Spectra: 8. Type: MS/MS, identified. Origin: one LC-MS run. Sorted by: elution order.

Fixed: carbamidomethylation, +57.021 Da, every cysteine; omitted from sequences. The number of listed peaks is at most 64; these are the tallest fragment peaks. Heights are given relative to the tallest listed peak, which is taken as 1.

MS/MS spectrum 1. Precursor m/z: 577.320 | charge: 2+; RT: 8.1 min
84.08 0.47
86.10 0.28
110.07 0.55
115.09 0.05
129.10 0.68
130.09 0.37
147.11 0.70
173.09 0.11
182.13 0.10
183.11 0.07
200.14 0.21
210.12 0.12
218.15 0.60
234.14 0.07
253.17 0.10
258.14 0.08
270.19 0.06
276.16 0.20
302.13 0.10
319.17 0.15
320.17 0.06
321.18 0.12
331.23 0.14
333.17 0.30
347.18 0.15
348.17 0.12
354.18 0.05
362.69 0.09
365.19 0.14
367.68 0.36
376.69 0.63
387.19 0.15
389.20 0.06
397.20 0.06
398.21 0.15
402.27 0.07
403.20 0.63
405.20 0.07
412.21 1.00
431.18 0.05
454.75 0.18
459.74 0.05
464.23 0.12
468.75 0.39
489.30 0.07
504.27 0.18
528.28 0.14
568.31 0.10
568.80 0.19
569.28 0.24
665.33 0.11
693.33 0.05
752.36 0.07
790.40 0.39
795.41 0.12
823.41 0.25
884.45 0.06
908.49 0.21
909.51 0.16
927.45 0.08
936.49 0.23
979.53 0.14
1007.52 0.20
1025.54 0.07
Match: LREEHSALAK (0.99)
Backbone bonds with an ion: 7 of 9
Stretches of unproven order: L1-R2
Labelled peaks: immonium K-NH3 = 84.08; immonium L/I = 86.10; immonium H = 110.07; y1-H2O = 129.10; y1-NH3 = 130.09; y1 = 147.11; y2-H2O = 200.14; y2 = 218.15; b2-NH3 = 253.17; b2 = 270.19; y3 = 331.23; b5++ = 333.17; b6-H2O++ = 367.68; b6++ = 376.69; y4 = 402.27; b7-H2O++ = 403.20; b7++ = 412.21; b8-H2O++ = 459.74; b8++ = 468.75; y5 = 489.30; b9++ = 504.27; b4 = 528.28; p-H2O++ = 568.31; b5 = 665.33; b6 = 752.36; a7 = 795.41; b7 = 823.41; y8 = 884.45; a8 = 908.49; b8 = 936.49; a9 = 979.53; b9 = 1007.52

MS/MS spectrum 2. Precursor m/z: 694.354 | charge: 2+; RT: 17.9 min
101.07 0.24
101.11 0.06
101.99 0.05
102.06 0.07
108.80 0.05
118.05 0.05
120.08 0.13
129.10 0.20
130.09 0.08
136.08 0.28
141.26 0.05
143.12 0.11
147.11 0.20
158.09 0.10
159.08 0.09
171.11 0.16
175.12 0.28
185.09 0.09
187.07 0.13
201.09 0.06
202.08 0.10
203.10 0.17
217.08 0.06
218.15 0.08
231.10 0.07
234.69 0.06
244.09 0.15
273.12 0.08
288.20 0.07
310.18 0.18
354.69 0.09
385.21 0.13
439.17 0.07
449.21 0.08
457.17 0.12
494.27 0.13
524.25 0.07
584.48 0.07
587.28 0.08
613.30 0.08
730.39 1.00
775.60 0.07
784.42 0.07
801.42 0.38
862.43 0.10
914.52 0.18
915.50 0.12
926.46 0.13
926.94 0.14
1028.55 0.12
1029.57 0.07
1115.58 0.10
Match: SGQSNLAPSNGSLR (0.99)
Backbone bonds with an ion: 7 of 13
Stretches of unproven order: S1-Q3, P8-S12
Labelled peaks: immonium Q = 101.07; y1-NH3 = 158.09; y1 = 175.12; b3 = 273.12; y2 = 288.20; b5-NH3 = 457.17; b6 = 587.28; y7 = 730.39; y8 = 801.42; y9 = 914.52; y10 = 1028.55; y11 = 1115.58

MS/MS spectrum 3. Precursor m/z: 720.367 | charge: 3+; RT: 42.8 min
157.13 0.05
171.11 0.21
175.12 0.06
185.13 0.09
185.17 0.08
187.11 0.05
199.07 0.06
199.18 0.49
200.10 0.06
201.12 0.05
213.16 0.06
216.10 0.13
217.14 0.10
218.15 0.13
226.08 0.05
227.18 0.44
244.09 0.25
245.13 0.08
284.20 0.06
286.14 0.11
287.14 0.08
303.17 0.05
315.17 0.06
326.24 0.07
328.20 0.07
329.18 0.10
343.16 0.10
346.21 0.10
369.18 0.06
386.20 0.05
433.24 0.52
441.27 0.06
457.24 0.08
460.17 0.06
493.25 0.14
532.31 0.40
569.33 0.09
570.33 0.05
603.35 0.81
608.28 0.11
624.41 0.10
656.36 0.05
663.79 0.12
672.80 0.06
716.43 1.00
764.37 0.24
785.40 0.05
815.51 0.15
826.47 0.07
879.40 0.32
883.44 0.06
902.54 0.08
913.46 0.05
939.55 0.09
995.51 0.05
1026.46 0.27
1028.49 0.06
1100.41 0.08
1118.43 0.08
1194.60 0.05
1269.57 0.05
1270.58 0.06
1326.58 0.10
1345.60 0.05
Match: LIVDQSEQDDNSVIAVSQAK (0.99)
Backbone bonds with an ion: 15 of 19
Stretches of unproven order: D10-N11, S12-V13, A19-K20
Labelled peaks: IA-CO internal = 157.13; AV internal = 171.11; IA internal = 185.13; IV-CO internal = 185.17; SV internal = 187.11; a2 = 199.18; QA internal = 200.10; y2-NH3 = 201.12; IV internal = 213.16; QS internal = 216.10; y2 = 218.15; b2 = 227.18; DQ internal = 244.09; VIA internal = 284.20; SQA internal = 287.14; VSQ internal = 315.17; b3 = 326.24; y3-H2O = 328.20; y3-NH3 = 329.18; VDQ internal = 343.16; y3 = 346.21; AVSQ internal = 386.20; y4 = 433.24; b4 = 441.27; DQSE internal = 460.17; y5 = 532.31; b5 = 569.33; y6 = 603.35; b6 = 656.36; y7 = 716.43; b7 = 785.40; y9 = 902.54; b8 = 913.46; b9 = 1028.49; b12-H2O = 1326.58

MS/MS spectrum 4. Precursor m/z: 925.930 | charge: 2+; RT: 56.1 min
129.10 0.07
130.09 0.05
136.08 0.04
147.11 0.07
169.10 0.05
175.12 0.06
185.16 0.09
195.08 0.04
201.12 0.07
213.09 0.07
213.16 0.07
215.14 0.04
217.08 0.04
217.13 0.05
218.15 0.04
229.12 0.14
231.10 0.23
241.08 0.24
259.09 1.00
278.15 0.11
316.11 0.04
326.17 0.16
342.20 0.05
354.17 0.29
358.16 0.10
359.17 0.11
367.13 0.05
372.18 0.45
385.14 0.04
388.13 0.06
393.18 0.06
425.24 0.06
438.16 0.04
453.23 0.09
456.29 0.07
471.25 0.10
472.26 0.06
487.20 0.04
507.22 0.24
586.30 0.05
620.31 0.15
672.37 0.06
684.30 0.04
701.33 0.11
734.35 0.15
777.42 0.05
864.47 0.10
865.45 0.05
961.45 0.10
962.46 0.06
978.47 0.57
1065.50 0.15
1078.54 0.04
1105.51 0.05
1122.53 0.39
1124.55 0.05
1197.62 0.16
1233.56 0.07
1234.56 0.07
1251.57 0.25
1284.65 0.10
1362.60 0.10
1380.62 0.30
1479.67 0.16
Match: EEIVEEGSPFNLNDMK (0.99)
Backbone bonds with an ion: 13 of 15
Stretches of unproven order: P9-F10
Labelled peaks: y1-H2O = 129.10; y1-NH3 = 130.09; y1 = 147.11; IV-CO internal = 185.16; VE-CO internal = 201.12; IV internal = 213.16; VE internal = 229.12; a2 = 231.10; b2-H2O = 241.08; b2 = 259.09; y2 = 278.15; EEG internal = 316.11; EIV internal = 342.20; b3-H2O = 354.17; VEE internal = 358.16; PFN internal = 359.17; b3 = 372.18; y3 = 393.18; b4-H2O = 453.23; b4 = 471.25; y4 = 507.22; PFNLN internal = 586.30; y5 = 620.31; PFNLND internal = 701.33; y6 = 734.35; y8-NH3 = 961.45; y8 = 978.47; y9 = 1065.50; y10-NH3 = 1105.51; y10 = 1122.53; y11-H2O = 1233.56; y11-H2O M+1 = 1234.56; y11 = 1251.57; y12-H2O = 1362.60; y12 = 1380.62; y13 = 1479.67

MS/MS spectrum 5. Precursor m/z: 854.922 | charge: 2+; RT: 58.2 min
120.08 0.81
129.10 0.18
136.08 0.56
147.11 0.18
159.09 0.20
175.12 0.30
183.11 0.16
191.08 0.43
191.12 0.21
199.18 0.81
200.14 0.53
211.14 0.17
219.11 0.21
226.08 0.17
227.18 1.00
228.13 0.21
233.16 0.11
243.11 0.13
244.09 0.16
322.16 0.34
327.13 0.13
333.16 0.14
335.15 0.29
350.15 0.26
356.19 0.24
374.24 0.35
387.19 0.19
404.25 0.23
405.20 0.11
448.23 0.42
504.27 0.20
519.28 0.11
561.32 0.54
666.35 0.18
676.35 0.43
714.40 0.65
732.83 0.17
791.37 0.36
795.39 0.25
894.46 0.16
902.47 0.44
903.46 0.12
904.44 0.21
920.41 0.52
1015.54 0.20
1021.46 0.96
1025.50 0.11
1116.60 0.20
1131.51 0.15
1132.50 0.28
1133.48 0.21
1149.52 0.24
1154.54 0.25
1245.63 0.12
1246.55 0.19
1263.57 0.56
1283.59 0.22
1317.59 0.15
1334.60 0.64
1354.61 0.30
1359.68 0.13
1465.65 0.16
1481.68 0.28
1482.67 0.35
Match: YWNETLGMPIVEEK (0.99)
Backbone bonds with an ion: 9 of 13
Stretches of unproven order: Y1-W2, G7-M8, P9-I10
Labelled peaks: y1-H2O = 129.10; immonium Y = 136.08; y1 = 147.11; immonium W = 159.09; a2 = 322.16; b2 = 350.15; y3-H2O = 387.19; y3 = 405.20; y4 = 504.27; y6 = 714.40; y8 = 902.47; y9 = 1015.54; y10 = 1116.60; y11 = 1245.63; y12 = 1359.68
Another precursor seems to contribute: LLFANQTEDDILCR, charge 2, m/z 854.42; its peaks: y1 = 175.12; b2 = 227.18; y2 = 335.15; b3 = 374.24; y3 = 448.23; y4 = 561.32; y5 = 676.35; y6 = 791.37; y7 = 920.41; y8 = 1021.46; y9 = 1149.52; y10 = 1263.57; y11 = 1334.60; y12 = 1481.68

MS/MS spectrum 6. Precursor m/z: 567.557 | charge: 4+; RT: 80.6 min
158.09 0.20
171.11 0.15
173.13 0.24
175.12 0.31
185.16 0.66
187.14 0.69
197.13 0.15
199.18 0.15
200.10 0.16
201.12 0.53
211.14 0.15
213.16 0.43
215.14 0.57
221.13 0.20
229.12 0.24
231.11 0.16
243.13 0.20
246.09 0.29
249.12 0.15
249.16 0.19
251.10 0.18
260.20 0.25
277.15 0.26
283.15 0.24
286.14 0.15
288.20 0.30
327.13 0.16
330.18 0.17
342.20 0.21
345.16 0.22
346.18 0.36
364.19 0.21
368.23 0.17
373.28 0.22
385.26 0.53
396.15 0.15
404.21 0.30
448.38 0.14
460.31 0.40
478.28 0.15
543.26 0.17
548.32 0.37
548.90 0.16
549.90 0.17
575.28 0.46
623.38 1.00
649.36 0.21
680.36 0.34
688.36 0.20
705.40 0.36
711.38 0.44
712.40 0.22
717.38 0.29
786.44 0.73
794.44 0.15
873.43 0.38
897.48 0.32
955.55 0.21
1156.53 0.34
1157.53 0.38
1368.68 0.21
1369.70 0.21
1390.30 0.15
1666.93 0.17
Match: IVELYHAGEAGLDLYYSLLK (0.90)
Backbone bonds with an ion: 8 of 19
Stretches of unproven order: I1-V2, L4-D13, L19-K20
Labelled peaks: a2 = 185.16; y3++ = 187.14; b2 = 213.16; y2 = 260.20; GLD internal = 286.14; b3 = 342.20; YSL-H2O internal = 346.18; YSL internal = 364.19; y3 = 373.28; y4 = 460.31; ELYH internal = 543.26; y5 = 623.38; y6 = 786.44; b13 = 1368.68

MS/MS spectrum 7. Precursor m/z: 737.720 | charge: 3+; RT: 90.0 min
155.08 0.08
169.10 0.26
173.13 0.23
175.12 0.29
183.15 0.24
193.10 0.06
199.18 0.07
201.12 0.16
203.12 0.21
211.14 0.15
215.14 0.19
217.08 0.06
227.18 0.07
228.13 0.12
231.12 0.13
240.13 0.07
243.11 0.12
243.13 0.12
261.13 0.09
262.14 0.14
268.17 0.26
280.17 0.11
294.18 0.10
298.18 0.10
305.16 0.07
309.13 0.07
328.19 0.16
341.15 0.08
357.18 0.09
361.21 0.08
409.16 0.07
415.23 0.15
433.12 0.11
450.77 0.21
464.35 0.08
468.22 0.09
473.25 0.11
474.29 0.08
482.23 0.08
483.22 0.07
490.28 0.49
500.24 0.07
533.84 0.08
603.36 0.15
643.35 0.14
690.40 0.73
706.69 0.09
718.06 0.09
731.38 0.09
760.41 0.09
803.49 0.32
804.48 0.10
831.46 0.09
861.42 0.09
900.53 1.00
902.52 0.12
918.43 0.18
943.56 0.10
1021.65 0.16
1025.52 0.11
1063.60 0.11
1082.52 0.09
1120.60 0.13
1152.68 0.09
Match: MVPAVFIDSMGYPLSLPAFR (0.90)
Backbone bonds with an ion: 8 of 19
Stretches of unproven order: M1-V2, P3-G11, P17-F19
Labelled peaks: PA internal = 169.10; LS-CO internal = 173.13; y1 = 175.12; PL-CO internal = 183.15; LS internal = 201.12; a2 = 203.12; PL internal = 211.14; b2 = 231.12; YP internal = 261.13; VPA internal = 268.17; PLS-H2O internal = 280.17; PLS internal = 298.18; y2-NH3 = 305.16; PAVF internal = 415.23; y8++ = 450.77; y4-NH3 = 473.25; y4 = 490.28; y5 = 603.36; y6 = 690.40; y7 = 803.49; y8 = 900.53; y9 = 1063.60

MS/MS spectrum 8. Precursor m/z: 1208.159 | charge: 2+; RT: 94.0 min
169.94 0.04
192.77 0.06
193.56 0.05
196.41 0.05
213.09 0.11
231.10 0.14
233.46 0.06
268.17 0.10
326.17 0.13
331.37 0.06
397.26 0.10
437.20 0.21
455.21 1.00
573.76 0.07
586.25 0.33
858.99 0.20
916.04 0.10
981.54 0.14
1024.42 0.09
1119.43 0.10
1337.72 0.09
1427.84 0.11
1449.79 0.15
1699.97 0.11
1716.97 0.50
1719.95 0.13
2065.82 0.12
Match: (-17.03)-QITEMLPGILNQLGPESLTHLK (0.90)
Backbone bonds with an ion: 7 of 21
Stretches of unproven order: Q1-T3, P7-I9, L10-L13, G14-T19, H20-K22
Labelled peaks: TE-H2O internal = 213.09; TE internal = 231.10; LPG internal = 268.17; b3 = 326.17; y3 = 397.26; b4-H2O = 437.20; b4 = 455.21; b5 = 586.25; y16++ = 858.99; y9 = 981.54; y13 = 1449.79; y16 = 1716.97

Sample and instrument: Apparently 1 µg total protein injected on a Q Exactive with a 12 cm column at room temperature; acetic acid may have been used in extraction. Peptides were produced with trypsin as the protease. How were the ions fragmented? By HCD.